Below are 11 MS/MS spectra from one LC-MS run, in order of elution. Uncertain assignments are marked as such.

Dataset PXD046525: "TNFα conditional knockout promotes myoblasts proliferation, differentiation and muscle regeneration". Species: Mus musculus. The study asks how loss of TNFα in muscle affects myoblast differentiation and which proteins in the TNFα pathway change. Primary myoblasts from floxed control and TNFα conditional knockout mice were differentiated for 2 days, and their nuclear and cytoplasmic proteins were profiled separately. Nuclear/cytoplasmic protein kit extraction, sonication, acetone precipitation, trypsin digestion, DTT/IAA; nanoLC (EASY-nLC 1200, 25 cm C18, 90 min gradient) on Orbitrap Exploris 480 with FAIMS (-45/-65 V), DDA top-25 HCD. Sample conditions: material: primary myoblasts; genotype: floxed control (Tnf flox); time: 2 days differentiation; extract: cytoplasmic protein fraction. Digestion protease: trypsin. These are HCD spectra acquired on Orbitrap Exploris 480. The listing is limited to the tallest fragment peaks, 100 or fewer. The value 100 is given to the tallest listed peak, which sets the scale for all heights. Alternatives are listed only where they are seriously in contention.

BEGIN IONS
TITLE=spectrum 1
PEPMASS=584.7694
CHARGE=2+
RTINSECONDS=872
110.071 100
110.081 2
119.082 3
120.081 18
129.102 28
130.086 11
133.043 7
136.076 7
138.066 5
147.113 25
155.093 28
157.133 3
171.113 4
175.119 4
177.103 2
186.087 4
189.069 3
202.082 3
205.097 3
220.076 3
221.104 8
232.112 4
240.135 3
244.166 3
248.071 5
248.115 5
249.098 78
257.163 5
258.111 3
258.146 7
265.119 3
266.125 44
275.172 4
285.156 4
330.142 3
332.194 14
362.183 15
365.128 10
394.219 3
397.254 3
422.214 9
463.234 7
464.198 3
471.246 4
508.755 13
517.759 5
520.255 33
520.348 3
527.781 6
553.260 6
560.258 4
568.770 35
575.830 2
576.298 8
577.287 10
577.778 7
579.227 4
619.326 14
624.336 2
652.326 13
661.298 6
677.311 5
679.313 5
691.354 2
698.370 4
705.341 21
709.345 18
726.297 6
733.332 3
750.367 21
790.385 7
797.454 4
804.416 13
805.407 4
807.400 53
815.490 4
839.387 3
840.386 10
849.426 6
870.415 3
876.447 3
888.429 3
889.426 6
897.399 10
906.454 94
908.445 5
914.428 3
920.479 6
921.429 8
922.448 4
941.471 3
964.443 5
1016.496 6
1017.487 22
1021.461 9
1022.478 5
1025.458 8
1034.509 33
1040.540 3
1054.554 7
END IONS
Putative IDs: {"FGC[+57.0215]VESGTSPK": 0.90}
Modifications: carbamidomethylation on C3 | Matched intensity: 15% | Bonds covered: 7 of 10 | Protein match: LIM domain-containing protein 1 (Limd1, Q9QXD8) | Organism: Mus musculus
Assignments: 120.08: immonium F, 129.10: y1-H2O, 130.09: y1-NH3, 133.04: immonium C(cam), 147.11: y1, 177.10: a2, 205.10: b2, 244.17: y2, 365.13: b3, 464.20: b4, 576.30: y6, 705.34: y7, 804.42: y8, 964.44: y9, 1021.46: y10

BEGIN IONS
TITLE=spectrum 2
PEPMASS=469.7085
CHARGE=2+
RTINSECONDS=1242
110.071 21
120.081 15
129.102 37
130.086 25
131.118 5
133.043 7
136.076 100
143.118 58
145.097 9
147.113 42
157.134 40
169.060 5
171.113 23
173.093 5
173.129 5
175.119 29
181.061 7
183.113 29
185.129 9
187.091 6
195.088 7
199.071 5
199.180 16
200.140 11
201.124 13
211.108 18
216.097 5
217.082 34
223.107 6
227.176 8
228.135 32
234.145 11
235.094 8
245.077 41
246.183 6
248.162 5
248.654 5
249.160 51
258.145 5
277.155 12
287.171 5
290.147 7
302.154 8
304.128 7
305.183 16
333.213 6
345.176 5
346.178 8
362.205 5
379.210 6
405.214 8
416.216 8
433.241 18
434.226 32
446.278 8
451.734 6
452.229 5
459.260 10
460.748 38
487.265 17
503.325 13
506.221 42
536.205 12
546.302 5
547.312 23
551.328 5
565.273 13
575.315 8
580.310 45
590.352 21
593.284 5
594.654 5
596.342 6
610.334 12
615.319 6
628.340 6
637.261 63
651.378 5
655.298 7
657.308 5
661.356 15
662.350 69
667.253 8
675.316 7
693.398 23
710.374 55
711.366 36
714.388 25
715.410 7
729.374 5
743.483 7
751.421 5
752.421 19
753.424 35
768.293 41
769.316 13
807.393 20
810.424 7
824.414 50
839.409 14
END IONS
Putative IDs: {"GLMMSEDR": 0.60}
Assignments: 143.12: a2, 171.11: b2, 175.12: y1, 290.15: y2, 302.15: b3, 506.22: y4, 637.26: y5

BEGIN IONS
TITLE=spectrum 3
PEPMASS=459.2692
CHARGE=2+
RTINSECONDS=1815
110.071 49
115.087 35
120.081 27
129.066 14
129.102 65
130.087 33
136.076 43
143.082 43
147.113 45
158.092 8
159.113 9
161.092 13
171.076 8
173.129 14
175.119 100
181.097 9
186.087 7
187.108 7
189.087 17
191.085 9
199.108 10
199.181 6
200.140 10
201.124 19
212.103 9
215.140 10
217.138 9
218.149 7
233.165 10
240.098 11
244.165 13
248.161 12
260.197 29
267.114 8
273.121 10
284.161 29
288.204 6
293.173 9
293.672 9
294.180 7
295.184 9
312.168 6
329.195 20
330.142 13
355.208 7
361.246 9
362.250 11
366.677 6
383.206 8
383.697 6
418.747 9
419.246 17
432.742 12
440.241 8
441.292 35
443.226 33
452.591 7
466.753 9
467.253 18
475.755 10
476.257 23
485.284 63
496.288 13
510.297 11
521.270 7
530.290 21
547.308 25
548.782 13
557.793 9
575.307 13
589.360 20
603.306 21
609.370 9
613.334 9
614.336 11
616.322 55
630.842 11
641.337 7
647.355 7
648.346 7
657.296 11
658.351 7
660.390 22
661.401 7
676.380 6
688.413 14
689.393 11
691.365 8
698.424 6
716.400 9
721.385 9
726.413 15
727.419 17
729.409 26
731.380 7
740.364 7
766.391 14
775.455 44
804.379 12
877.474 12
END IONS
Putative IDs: {"AASVDLITK": 0.99}
Modifications: none | Matched intensity: 19% | Bonds covered: 5 of 8 | Protein match: Fatty acid synthase (Fasn, P19096) | Organism: Mus musculus | Cleavage: one end was not made by the enzyme
Assignments: 115.09: a2, 129.10: y1-H2O, 130.09: y1-NH3, 143.08: b2, 147.11: y1, 212.10: b3-H2O, 248.16: y2, 295.18: y5^2, 361.25: y3, 589.36: y5, 775.46: y7

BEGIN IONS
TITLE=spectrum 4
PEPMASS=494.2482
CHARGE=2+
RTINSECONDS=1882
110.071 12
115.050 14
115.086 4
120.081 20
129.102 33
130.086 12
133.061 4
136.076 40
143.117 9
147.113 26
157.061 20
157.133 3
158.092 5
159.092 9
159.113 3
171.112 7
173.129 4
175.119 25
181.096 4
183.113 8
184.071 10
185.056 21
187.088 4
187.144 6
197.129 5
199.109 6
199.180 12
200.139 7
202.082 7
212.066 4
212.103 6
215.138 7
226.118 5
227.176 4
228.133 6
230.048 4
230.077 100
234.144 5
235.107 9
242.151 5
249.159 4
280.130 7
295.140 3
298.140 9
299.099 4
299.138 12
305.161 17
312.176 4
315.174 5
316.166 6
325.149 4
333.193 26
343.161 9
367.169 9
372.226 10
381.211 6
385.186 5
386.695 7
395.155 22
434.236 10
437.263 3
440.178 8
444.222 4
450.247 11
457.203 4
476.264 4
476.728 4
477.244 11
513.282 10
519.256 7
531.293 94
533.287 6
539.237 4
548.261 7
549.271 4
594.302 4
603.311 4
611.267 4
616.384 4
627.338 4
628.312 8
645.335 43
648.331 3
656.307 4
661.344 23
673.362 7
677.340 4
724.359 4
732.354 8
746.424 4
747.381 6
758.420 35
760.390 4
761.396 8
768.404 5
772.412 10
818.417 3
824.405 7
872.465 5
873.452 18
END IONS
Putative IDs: {"NN[+0.9840]LNPTWK": 0.75, "N[+0.9840]NLNPTWK": 0.25}
Positional isomers that this scan does not fully resolve.
Protein match: Copine-1 (Cpne1, Q8C166) | Organism: Mus musculus
Assignments under the best match: 129.10: y1-H2O, 130.09: y1-NH3, 147.11: y1, 159.09: immonium W, 171.11: internal-PT-CO, 181.10: internal-PT-H2O, 199.11: internal-PT, 200.14: internal-LN-CO, 202.08: a2, 212.07: b2-H2O, 212.10: internal-NP, 228.13: internal-LN, 230.08: b2, 316.17: y2-NH3, 325.15: b3-H2O, 333.19: y2, 343.16: b3, 385.19: internal-PTW, 434.24: y3, 440.18: b4-NH3, 457.20: b4, 513.28: y4-H2O, 531.29: y4, 628.31: y5-NH3, 645.34: y5, 758.42: y6, 873.45: y7

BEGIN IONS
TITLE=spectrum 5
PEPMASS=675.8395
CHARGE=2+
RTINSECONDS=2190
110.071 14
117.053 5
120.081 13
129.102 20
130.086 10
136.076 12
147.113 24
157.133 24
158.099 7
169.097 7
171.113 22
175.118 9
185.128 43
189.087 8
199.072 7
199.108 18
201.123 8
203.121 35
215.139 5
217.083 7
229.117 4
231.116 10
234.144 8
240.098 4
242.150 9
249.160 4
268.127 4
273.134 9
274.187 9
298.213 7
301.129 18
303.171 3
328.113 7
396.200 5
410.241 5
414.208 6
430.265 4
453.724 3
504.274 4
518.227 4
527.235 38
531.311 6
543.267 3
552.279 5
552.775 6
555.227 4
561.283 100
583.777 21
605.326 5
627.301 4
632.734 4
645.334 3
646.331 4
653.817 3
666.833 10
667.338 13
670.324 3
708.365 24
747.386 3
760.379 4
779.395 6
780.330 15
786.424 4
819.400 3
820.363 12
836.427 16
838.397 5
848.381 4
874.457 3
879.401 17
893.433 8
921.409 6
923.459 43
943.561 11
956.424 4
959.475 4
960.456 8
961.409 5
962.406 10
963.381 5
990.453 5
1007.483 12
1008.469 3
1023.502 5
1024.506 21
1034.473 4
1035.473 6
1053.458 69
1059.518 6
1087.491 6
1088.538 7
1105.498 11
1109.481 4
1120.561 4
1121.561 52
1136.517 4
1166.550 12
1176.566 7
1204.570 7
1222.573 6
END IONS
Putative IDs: {"AILPC[+57.0215]QDTPSVK plus a sodium ion in place of a proton (+21.982 Da), site not determined": 0.90}
Protein match: Leukotriene A-4 hydrolase (Lta4h, P24527) | Organism: Mus musculus
Assignments: 129.10: y1-H2O, 130.09: y1-NH3, 147.11: y1, 157.13: a2, 185.13: b2, 298.21: b3, 430.27: y4, 518.23: y9-H2O^2, 527.24: y9^2, 531.31: y5, 583.78: y10^2, 666.83: prec-H2O^2, 667.34: prec-H2O^2 M+1, 820.36: b7, 921.41: b8, 1053.46: y9, 1087.49: b10-H2O, 1105.50: b10, 1166.55: y10, 1176.57: a11, 1204.57: b11

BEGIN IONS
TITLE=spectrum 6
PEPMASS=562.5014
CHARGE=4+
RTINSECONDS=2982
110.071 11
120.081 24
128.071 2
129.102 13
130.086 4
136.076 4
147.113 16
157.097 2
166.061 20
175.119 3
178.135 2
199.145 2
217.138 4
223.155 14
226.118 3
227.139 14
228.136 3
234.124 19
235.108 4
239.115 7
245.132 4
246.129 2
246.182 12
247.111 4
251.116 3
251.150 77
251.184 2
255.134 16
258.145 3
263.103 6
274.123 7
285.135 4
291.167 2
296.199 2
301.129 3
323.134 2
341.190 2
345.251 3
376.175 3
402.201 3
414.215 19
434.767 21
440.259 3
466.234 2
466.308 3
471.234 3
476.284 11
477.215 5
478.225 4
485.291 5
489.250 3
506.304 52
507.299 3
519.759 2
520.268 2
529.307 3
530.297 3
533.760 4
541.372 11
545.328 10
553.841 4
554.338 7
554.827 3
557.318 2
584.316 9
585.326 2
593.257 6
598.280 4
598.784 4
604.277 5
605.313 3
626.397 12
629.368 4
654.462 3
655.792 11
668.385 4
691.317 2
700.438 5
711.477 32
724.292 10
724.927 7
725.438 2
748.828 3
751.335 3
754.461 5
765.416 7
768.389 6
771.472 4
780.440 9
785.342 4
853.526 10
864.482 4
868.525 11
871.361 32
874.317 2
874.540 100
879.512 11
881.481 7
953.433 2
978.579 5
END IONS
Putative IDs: {"FHEFHSPALEDADFDNKPM": 0.90}
Modifications: none | Matched intensity: 12% | Bonds covered: 11 of 18 | Cleavage: one end was not made by the enzyme
Assignments: 110.07: immonium H, 120.08: immonium F, 245.13: y4^2, 247.11: y2, 285.14: b2, 376.18: y6^2, 477.22: b8^2, 489.25: y4, 533.76: b9^2, 598.28: b10^2, 598.78: b10^2 M+1, 604.28: y5, 655.79: b11^2, 691.32: b12^2, 748.83: b13^2, 751.34: y6, 785.34: b6, 953.43: b8

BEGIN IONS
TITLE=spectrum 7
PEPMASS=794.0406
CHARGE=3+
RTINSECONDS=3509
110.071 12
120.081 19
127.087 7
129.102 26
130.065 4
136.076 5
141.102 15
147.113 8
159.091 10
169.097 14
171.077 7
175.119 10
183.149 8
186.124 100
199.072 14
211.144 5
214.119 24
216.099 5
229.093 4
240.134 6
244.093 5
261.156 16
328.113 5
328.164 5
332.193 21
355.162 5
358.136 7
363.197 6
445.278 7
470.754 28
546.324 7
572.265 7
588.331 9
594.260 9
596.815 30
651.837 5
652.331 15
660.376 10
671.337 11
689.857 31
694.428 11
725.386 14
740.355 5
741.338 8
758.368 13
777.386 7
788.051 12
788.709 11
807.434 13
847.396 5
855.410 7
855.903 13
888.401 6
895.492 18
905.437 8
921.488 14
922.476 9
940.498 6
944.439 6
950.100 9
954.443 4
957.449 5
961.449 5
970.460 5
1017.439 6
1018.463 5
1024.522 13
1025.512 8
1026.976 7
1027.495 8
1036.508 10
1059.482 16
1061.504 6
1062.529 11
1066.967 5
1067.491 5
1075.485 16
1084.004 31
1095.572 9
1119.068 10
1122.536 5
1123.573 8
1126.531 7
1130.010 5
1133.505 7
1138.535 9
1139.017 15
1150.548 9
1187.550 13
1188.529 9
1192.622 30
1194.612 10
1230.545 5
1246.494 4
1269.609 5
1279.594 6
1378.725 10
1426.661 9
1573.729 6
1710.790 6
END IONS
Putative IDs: {"NVNNEVHFFENN[+0.9840]NFNTIANK": 0.50, "NVNNEVHFFENNN[+0.9840]FNTIANK": 0.45}
Positional isomers that this scan does not fully resolve.
Protein match: Eukaryotic translation initiation factor 2A (Eif2a, Q8BJW6) | Organism: Mus musculus
Assignments under the best match: 110.07: immonium H, 120.08: immonium F, 129.10: y1-H2O, 147.11: y1, 186.12: a2, 214.12: b2, 261.16: y2, 328.16: b3, 332.19: y3, 358.14: internal-NNE, 445.28: y4, 546.32: y5, 807.43: y7, 855.90: y14^2, 905.44: y15^2, 921.49: y8, 954.44: b8, 961.45: y16-NH3^2, 1018.46: y17-NH3^2, 1026.98: y17^2, 1036.51: y9, 1075.49: y18-NH3^2, 1084.00: y18^2, 1150.55: y10, 1230.55: b10, 1279.59: y11, 1426.66: y12, 1573.73: y13, 1710.79: y14

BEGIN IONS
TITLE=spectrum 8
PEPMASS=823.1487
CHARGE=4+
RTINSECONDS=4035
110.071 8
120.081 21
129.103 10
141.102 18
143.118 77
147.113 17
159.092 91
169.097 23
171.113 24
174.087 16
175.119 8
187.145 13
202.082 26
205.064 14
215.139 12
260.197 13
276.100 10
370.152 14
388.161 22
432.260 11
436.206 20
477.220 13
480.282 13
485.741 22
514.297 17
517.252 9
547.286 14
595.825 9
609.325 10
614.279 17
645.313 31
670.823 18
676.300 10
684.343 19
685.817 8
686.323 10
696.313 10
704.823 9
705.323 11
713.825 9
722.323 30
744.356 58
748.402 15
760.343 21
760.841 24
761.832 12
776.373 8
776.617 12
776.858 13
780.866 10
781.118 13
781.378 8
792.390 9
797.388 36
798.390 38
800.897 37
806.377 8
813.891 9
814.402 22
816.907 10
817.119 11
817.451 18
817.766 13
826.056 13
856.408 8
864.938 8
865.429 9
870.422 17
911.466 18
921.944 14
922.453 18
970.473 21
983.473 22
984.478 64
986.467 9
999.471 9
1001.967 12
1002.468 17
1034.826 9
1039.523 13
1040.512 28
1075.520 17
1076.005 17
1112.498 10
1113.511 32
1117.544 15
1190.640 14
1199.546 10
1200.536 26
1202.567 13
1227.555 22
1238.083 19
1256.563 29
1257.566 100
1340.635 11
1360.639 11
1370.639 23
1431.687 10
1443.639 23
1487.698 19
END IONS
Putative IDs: {"AVPAPNHQPEVFC[+57.0215]NQIFINNEWHDAVSR": 0.99}
Modifications: carbamidomethylation on C13 | Matched intensity: 39% | Bonds covered: 17 of 27 | Protein match: Aldehyde dehydrogenase, mitochondrial (Aldh2, P47738) | Organism: Mus musculus | Cleavage: one end was not made by the enzyme
Assignments: 110.07: immonium H, 120.08: immonium F, 143.12: a2, 159.09: immonium W, 171.11: b2, 175.12: y1, 432.26: y4, 477.22: internal-PNHQ, 517.25: internal-PAPNH, 547.29: y5, 614.28: y10^2, 645.31: internal-PAPNHQ, 670.82: y11^2, 684.34: y6, 744.36: y12^2, 792.39: y13-NH3^2, 798.39: b8-NH3, 800.90: y13^2, 856.41: y14-NH3^2, 864.94: y14^2, 870.42: y7, 921.94: y15^2, 922.45: y15^2 M+1, 999.47: y8, 1001.97: y16^2, 1002.47: y16^2 M+1, 1113.51: y9, 1227.56: y10, 1238.08: y20^2, 1340.64: y11, 1370.64: y22^2, 1487.70: y12

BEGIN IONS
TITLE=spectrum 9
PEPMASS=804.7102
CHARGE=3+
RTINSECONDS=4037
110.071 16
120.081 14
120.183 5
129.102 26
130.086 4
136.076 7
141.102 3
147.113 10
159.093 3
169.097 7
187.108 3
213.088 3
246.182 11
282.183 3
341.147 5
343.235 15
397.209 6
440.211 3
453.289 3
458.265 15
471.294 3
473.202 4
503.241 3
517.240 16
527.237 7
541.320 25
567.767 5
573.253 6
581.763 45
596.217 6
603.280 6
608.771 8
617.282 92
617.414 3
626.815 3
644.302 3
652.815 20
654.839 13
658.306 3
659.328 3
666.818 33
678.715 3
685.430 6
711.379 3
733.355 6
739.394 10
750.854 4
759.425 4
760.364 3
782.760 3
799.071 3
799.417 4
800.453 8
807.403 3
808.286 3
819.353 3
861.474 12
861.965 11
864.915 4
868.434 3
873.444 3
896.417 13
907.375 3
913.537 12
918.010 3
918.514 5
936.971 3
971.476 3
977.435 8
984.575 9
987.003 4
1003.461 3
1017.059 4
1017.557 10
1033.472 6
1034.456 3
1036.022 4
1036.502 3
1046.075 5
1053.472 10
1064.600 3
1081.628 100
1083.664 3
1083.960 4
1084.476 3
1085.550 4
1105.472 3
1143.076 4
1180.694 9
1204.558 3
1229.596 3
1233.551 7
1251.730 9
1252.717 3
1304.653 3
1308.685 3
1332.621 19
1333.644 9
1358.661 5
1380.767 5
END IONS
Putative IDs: {"KELEEMIENLEPHMDDPDVK with an M+1 precursor": 0.75}
Assignments: 110.07: immonium H, 129.10: y1-H2O, 130.09: y1-NH3, 147.11: y1, 246.18: y2, 343.24: a3, 458.27: y4, 527.24: y9^2, 760.36: b6, 819.35: y7, 873.44: b7, 977.44: b16^2, 1053.47: y9, 1229.60: b10, 1358.66: b11

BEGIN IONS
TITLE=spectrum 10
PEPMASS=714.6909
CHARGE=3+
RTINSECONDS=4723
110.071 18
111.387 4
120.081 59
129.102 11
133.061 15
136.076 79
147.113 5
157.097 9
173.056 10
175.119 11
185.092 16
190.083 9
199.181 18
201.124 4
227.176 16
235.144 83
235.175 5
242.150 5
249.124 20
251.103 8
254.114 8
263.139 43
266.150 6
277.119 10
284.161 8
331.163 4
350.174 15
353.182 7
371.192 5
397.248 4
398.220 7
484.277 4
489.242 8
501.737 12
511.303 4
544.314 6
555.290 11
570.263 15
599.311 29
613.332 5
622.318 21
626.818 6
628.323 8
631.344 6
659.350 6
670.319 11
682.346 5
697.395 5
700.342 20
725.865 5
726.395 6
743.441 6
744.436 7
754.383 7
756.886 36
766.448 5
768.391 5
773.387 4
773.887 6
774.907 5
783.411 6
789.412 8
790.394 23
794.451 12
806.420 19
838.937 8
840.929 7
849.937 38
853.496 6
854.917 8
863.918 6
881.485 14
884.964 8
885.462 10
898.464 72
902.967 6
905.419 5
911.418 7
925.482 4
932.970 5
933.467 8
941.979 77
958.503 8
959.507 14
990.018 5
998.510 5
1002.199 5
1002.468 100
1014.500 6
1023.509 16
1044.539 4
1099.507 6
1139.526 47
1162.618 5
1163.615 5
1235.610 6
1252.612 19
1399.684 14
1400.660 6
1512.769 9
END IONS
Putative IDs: unassigned

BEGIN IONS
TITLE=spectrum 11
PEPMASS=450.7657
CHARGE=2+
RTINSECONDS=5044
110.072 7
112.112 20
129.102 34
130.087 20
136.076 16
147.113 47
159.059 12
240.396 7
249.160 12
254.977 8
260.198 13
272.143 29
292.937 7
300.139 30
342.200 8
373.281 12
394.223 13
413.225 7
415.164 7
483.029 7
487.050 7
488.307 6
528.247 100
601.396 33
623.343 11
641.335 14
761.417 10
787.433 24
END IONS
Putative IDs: {"[+26.0157]-IC[+57.0215]LDILK": 0.85}
Modifications: an acetaldehyde adduct on the N-terminus and carbamidomethylation on C2 | Matched intensity: 74% | Bonds covered: 6 of 6
Assignments: 112.11: a1, 129.10: y1-H2O, 130.09: y1-NH3, 147.11: y1, 260.20: y2, 272.14: a2, 300.14: b2, 342.20: internal-LDI, 373.28: y3, 413.23: b3, 488.31: y4, 528.25: b4, 601.40: y5, 641.34: b5, 761.42: y6